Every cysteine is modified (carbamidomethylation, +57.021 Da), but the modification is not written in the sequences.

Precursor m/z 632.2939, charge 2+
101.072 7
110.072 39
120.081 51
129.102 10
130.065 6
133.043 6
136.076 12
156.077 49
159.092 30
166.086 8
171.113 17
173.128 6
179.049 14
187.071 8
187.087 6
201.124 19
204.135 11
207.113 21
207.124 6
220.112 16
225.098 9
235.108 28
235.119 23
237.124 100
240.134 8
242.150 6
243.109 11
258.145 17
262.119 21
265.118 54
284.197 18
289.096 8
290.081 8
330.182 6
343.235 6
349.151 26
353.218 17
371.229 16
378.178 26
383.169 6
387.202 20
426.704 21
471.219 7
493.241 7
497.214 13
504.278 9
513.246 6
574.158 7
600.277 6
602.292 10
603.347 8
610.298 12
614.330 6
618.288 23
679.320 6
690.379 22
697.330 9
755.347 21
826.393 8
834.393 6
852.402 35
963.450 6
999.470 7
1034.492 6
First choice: ASAAAGEAEETTR
P(correct): 60%
Other possibilities: n/a
Observed mass: 1262.573 Da
Ion assignments:
y(9)	963.450
y(10)	1034.492

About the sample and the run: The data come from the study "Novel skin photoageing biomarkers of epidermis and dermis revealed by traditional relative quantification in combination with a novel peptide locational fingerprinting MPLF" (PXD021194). The sample was obtained from Homo sapiens. Protease for the digest: trypsin. These spectra were measured on Q Exactive.